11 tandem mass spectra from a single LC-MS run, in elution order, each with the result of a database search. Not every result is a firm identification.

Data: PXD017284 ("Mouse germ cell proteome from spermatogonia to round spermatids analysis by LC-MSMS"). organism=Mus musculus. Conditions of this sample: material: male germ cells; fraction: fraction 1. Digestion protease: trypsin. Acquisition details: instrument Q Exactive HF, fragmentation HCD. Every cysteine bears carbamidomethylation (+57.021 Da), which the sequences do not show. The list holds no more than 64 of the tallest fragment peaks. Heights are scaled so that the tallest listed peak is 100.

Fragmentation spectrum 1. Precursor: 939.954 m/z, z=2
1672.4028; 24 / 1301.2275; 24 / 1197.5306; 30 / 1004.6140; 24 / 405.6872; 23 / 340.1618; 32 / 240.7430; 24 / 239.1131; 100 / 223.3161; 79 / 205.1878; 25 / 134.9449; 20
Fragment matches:
y12	1197.5306
b2	239.1131
b3	340.1618
Candidates, best first:
* THTVNKPTVGSQHGDGDK at M+1, weak, 60%

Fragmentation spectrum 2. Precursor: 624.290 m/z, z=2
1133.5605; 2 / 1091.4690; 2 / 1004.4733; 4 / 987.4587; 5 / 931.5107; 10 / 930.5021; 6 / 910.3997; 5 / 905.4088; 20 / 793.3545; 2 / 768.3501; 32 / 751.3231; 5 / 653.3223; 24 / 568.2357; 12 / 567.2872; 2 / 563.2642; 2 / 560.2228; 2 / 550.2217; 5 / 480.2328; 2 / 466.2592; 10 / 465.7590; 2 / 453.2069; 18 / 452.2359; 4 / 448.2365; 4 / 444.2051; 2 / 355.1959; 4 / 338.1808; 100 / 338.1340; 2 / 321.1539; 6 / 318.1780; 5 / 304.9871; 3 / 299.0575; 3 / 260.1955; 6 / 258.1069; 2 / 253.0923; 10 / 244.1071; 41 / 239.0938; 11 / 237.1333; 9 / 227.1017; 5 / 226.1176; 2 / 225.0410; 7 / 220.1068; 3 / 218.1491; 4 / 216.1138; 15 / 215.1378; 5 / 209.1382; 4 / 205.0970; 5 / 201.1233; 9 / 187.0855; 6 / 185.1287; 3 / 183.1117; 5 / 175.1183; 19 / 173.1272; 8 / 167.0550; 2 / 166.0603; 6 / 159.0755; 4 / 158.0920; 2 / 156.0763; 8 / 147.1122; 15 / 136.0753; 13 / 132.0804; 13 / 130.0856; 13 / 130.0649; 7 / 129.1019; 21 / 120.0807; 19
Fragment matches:
y1	175.1183
y2	338.1808
y3	453.2069
y5	653.3223
y6	768.3501
y7	905.4088
y8	1004.4733
b2	244.1071
b4	480.2328
b8	910.3997
y1-17	158.0920
y2-17	321.1539
y6-17	751.3231
y7-18(2+)	444.2051
a2	216.1138
a4	452.2359
internal SI-28	173.1272
internal SI-18	183.1117
internal SI	201.1233
internal VH-28	209.1382
internal VH	237.1333
internal HN[+0.9840]	253.0923
imm Y	136.0753
Candidates, best first:
* GWVHN[+0.9840]SIDYR, very strong, 99%
Explained intensity: 58% | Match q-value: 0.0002

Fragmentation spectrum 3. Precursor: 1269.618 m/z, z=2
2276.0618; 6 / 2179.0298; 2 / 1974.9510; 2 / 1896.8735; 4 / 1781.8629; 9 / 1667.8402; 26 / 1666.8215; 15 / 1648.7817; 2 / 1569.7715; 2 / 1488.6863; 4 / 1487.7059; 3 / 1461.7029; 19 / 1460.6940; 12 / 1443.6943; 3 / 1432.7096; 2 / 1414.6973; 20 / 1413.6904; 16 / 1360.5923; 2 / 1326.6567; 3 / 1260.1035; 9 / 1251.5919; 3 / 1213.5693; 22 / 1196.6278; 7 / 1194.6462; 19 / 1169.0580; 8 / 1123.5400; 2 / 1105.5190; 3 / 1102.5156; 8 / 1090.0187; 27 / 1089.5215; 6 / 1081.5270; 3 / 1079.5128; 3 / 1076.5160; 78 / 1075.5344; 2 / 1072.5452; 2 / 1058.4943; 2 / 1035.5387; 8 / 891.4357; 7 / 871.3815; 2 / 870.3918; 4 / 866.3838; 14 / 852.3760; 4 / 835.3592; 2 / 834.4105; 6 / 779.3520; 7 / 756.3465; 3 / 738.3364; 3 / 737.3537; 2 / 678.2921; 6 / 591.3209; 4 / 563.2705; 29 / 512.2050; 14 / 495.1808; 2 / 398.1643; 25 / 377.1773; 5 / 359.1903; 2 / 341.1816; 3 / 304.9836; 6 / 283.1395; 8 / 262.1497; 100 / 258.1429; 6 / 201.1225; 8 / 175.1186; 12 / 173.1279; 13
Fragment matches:
y1	175.1186
y2	262.1497
y3	377.1773
y5	563.2705
y6	678.2921
y7	779.3520
y8	866.3838
y10	1076.5160
y11	1213.5693
y12	1326.6567
y13	1413.6904
y15	1569.7715
y16	1666.8215
y21(2+)	1089.5215
b2	201.1225
b3	258.1429
b4	359.1903
b8	756.3465
b9	870.3918
b12	1123.5400
b15	1460.6940
y10-18	1058.4943
b4-18	341.1816
b8-18	738.3364
b9-18	852.3760
b12-18	1105.5190
b15-17	1443.6943
a2	173.1279
a15	1432.7096
precursor-17(2+)	1260.1035
internal PGQ	283.1395
internal PGQD	398.1643
internal PGQDN	512.2050
internal PGVSLH	591.3209
y21(2+)+i	1090.0187
y13+i	1414.6973
b15+i	1461.7029
Candidates, best first:
* TVGTPGQDNPGVSLHPLSTDSVDSR at M+2, strong, 85%
* TVGTPGQDN[+0.9840]PGVSLHPLSTDSVDSR at M+1, very weak, 10%
The 1 Da shift has two readings: isotope or deamidation.
Explained intensity: 77% | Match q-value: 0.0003

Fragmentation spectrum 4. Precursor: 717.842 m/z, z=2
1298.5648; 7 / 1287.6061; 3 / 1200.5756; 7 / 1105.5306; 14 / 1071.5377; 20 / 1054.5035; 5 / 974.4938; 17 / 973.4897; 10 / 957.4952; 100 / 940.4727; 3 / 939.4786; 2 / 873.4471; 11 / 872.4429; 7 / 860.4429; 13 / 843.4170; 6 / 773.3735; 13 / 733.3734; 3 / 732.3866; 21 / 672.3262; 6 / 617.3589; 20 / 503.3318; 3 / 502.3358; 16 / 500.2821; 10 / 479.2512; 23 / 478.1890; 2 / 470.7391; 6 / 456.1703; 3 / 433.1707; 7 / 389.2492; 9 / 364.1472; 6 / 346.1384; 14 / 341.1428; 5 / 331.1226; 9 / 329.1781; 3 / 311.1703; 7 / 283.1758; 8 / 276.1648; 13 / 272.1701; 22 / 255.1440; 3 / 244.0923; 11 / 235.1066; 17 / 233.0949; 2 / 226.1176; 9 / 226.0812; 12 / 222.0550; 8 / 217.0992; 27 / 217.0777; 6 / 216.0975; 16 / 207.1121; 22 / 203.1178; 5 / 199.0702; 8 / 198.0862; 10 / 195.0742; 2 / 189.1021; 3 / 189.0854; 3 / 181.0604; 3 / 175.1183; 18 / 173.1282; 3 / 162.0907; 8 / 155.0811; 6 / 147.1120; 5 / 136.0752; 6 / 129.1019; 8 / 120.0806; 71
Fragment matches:
y1	175.1183
y2	276.1648
y3	389.2492
y4	502.3358
y5	617.3589
y6	732.3866
y7	860.4429
y8	957.4952
y8(2+)	479.2512
y9	1071.5377
y10	1200.5756
y11	1287.6061
b2	235.1066
b3	364.1472
b4	478.1890
y7-17	843.4170
y8-18	939.4786
y8-17	940.4727
y8-17(2+)	470.7391
y9-17	1054.5035
b2-18	217.0992
b3-18	346.1384
a2	207.1121
internal EN-28	216.0975
internal EN-18	226.0812
internal PQ	226.1176
internal EN	244.0923
internal SEN	331.1226
internal ENP	341.1428
internal PQN[+0.9840]D	456.1703
imm F	120.0806
Candidates, best first:
* FSENPQN[+0.9840]DLLTR, very strong, 99%
Explained intensity: 68% | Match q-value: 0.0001

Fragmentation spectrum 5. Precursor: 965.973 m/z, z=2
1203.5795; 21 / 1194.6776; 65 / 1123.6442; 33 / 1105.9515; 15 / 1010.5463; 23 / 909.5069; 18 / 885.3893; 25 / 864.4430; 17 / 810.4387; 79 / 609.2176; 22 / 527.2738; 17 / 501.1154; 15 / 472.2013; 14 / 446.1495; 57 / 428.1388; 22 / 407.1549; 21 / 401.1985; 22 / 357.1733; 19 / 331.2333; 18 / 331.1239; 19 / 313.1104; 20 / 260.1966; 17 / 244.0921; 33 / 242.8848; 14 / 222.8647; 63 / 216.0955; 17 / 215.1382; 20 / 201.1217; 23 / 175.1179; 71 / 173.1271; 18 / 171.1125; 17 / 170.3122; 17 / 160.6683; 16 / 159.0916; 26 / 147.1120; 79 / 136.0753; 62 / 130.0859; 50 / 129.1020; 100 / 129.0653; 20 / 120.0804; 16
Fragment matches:
y1	147.1120
y2	260.1966
y3	331.2333
y7	810.4387
y8	909.5069
y9	1010.5463
y10	1123.6442
y11	1194.6776
b3	331.1239
b4	446.1495
b5	609.2176
y1-18	129.1020
y1-17	130.0859
b3-18	313.1104
b4-18	428.1388
internal TV-28	173.1271
internal TV	201.1217
internal LT	215.1382
internal SQ	216.0955
internal QD	244.0921
internal QDY	407.1549
imm Y	136.0753
Candidates, best first:
* N[+0.9840]SQDYQALTVHDNLAIK, strong, 95%
Explained intensity: 66% | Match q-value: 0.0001

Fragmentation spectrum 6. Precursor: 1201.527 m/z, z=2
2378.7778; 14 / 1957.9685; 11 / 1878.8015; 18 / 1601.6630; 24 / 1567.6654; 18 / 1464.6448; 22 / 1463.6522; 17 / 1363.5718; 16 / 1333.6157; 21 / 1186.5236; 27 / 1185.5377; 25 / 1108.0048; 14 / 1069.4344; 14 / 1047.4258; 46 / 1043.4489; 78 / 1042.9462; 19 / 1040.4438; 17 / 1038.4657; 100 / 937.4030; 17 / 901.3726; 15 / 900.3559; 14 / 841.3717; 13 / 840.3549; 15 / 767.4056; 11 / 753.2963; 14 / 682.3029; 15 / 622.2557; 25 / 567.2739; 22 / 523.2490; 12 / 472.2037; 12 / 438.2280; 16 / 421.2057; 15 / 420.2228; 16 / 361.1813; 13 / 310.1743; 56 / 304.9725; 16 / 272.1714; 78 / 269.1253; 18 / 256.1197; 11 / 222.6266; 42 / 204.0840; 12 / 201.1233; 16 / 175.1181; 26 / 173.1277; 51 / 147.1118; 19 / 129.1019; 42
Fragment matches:
y1	147.1118
y2	310.1743
y3	438.2280
y4	567.2739
y5	682.3029
y9	1038.4657
y10	1185.5377
y12	1463.6522
y18(2+)	1042.9462
b2	201.1233
b9	937.4030
y1-18	129.1019
y3-18	420.2228
y3-17	421.2057
a2	173.1277
internal PGN	269.1253
internal PTSAD	472.2037
internal PGNSEH	622.2557
y18(2+)+i	1043.4489
y12+i	1464.6448
Candidates, best first:
* TVDPGNSEHMFFPTSADEQYK at M+2, strong, 95%
Explained intensity: 53% | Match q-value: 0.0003

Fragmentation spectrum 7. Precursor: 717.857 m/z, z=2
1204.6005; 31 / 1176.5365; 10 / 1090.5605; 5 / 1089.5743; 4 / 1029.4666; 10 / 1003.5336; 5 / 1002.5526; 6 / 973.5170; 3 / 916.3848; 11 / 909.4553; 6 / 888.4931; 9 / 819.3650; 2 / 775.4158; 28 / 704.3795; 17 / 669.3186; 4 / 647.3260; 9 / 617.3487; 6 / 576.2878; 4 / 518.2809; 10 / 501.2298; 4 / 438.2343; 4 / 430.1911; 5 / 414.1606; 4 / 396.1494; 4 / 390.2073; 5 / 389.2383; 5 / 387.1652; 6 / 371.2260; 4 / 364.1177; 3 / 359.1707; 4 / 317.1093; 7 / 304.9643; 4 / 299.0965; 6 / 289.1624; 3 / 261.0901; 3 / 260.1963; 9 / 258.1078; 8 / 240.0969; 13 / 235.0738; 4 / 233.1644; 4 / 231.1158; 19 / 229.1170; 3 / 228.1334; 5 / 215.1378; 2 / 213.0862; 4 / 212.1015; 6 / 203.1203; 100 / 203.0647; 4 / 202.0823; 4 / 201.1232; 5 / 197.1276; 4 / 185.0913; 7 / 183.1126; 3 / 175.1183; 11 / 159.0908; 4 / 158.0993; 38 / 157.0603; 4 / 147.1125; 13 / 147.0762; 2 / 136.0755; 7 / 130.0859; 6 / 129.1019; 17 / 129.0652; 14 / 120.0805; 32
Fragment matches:
y1	147.1125
y2	260.1963
y3	389.2383
y4	518.2809
y5	617.3487
y6	704.3795
y7	775.4158
y8	888.4931
y9	1003.5336
y10	1090.5605
y11	1204.6005
b2	231.1158
y1-18	129.1019
y1-17	130.0859
y3-18	371.2260
a2	203.1203
internal N[+0.9840]L-28	201.1232
internal NS	202.0823
internal SN[+0.9840]	203.0647
internal N[+0.9840]L	229.1170
internal NSN[+0.9840]-18	299.0965
internal NSN[+0.9840]	317.1093
internal NSN[+0.9840]L	430.1911
Candidates, best first:
* MVNSN[+0.9840]LASVEELK, weak, 55%
* MVN[+0.9840]SNLASVEELK, weak, 40%
Too few site-determining ions to place the modification firmly.

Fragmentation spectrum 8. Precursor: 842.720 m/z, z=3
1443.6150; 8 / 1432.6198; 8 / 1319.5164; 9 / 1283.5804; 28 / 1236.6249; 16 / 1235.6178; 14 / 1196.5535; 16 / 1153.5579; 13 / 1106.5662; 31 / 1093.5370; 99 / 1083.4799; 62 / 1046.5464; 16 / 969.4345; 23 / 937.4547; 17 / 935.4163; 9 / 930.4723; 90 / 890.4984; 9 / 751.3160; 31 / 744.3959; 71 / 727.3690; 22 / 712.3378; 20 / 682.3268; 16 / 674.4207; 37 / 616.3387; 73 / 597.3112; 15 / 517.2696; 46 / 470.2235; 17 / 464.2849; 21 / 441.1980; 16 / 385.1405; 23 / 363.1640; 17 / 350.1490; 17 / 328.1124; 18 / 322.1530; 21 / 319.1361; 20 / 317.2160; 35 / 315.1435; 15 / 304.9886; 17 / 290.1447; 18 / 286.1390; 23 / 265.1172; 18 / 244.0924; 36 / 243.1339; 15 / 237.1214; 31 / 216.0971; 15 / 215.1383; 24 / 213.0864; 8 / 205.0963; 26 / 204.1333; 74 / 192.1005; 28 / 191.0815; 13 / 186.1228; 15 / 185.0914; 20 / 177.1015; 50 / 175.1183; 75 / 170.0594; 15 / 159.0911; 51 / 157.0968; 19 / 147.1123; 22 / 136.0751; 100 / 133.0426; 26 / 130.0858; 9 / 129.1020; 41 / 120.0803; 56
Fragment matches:
y1	175.1183
y2	290.1447
y4	517.2696
y5	616.3387
y6	744.3959
y7	930.4723
y8	1093.5370
b2	265.1172
b6	751.3160
b13	1432.6198
y6-17	727.3690
a2	237.1214
internal PS-28	157.0968
internal PS	185.0914
internal PD	213.0864
internal DGI	286.1390
internal WQ	315.1435
internal YW-28	322.1530
internal PDD	328.1124
internal YW	350.1490
imm Y	136.0751
imm W	159.0911
Candidates, best first:
* YTDNKEPSPDDGIYWQVNLDR at M+1, very strong, 99%
Explained intensity: 47% | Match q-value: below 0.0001

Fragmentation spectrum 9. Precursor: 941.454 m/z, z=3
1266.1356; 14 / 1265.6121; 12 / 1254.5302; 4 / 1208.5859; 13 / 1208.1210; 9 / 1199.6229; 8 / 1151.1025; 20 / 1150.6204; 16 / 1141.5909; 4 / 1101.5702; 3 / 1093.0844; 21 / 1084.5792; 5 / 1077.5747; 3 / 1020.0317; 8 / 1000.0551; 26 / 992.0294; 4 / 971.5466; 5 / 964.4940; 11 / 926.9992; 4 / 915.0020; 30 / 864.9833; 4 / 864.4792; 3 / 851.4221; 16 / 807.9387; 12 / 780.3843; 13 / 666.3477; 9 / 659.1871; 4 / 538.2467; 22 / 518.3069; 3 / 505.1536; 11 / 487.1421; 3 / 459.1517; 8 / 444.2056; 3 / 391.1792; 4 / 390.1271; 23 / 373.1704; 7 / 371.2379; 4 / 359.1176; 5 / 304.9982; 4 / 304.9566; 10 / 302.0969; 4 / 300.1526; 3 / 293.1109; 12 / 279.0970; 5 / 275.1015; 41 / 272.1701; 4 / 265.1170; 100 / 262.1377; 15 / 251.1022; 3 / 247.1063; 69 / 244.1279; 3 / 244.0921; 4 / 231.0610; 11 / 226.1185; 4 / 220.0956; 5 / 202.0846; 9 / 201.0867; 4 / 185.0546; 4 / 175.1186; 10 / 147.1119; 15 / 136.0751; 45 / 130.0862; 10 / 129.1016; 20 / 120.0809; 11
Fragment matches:
y1	147.1119
y2	262.1377
y3	391.1792
y4	538.2467
y5	666.3477
y6	780.3843
y7	851.4221
y8	964.4940
y9	1101.5702
y13(2+)	807.9387
y14(2+)	864.4792
y15(2+)	915.0020
y16(2+)	971.5466
y17(2+)	1000.0551
y19(2+)	1093.0844
y21(2+)	1208.1210
y22(2+)	1265.6121
b2	293.1109
y1-18	129.1016
y1-17	130.0862
y2-18	244.1279
y3-18	373.1704
y19-17(2+)	1084.5792
y20-18(2+)	1141.5909
b2-18	275.1015
b3-18	390.1271
b4-18	505.1536
a2	265.1170
internal DD	231.0610
internal GEG	244.0921
internal YD-28	251.1022
internal YD	279.0970
internal EGI	300.1526
internal N[+0.9840]GE	302.0969
internal N[+0.9840]GEG	359.1176
internal TIFR	518.3069
imm F	120.0809
imm Y	136.0751
y14(2+)+i	864.9833
Candidates, best first:
* EYDDN[+0.9840]GEGITIFRPLHLANKFEDK, strong, 90%
Explained intensity: 70%

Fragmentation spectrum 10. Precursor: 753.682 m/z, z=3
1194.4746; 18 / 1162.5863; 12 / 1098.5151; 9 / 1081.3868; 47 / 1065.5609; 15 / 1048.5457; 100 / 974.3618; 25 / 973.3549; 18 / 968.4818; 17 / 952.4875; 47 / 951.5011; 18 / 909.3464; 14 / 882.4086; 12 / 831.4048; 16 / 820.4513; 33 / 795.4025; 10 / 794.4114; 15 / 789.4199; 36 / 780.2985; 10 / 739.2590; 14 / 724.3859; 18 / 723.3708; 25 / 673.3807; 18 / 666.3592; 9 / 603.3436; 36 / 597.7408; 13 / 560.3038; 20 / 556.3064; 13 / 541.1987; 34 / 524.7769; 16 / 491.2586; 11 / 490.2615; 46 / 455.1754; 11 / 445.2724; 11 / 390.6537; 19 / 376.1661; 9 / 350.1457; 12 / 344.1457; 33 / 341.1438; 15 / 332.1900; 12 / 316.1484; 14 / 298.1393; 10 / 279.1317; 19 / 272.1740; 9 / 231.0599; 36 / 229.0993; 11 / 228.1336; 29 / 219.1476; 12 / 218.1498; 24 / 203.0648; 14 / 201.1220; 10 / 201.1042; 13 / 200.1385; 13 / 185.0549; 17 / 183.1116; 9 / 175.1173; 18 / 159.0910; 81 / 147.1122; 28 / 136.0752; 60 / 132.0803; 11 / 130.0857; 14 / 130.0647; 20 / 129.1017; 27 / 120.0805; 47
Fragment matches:
y1	147.1122
y2	218.1498
y3	332.1900
y5	490.2615
y6	603.3436
y7	789.4199
y8	952.4875
y9	1065.5609
b6	780.2985
b6(2+)	390.6537
b7	909.3464
b7(2+)	455.1754
b9	1081.3868
b9(2+)	541.1987
b10	1194.4746
b10(2+)	597.7408
y1-18	129.1017
y1-17	130.0857
y2-18	200.1385
y2-17	201.1220
y9-17	1048.5457
y9-17(2+)	524.7769
internal YW	350.1457
imm F	120.0805
imm Y	136.0752
imm W	159.0910
Candidates, best first:
* HQHDFDEN[+0.9840]GIIYWIGTNAK, strong, 95%
Explained intensity: 56% | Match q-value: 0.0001

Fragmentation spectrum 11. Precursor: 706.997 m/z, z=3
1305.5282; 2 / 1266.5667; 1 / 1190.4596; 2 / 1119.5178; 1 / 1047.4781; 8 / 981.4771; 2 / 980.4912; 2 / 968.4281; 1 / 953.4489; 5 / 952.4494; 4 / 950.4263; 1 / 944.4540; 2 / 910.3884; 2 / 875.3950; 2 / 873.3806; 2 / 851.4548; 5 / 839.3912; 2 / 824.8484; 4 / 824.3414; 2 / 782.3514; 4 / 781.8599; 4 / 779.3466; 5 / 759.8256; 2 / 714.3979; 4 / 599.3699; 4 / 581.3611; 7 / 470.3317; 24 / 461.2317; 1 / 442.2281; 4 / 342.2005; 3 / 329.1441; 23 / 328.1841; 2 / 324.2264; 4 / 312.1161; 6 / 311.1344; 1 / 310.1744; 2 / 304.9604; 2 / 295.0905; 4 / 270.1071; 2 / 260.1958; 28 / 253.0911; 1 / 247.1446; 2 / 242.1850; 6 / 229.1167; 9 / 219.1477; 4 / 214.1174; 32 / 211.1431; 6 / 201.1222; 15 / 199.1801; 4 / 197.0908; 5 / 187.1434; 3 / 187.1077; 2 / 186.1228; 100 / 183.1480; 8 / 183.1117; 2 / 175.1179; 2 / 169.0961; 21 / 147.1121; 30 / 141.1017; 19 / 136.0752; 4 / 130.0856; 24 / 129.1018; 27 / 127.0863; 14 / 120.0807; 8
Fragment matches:
y1	147.1121
y2	260.1958
y3(2+)	187.1434
y4	470.3317
y5	599.3699
y6	714.3979
y7	851.4548
y8	980.4912
y14(2+)	839.3912
y16(2+)	953.4489
b2	214.1174
b3	329.1441
b4	442.2281
y1-18	129.1018
y1-17	130.0856
y2-18	242.1850
y5-18	581.3611
b2-17	197.0908
b3-18	311.1344
b3-17	312.1161
a2	186.1228
internal LS-18	183.1117
internal PI-28	183.1480
internal LS	201.1222
internal PI	211.1431
internal DL	229.1167
internal HD	253.0911
internal PIL	324.2264
internal VDL	328.1841
internal DLL	342.2005
Candidates, best first:
* NVDLLSDMVQEHDEPILK with an aluminium ion in place of three protons (+23.958 Da) (unlocalised), strong, 90%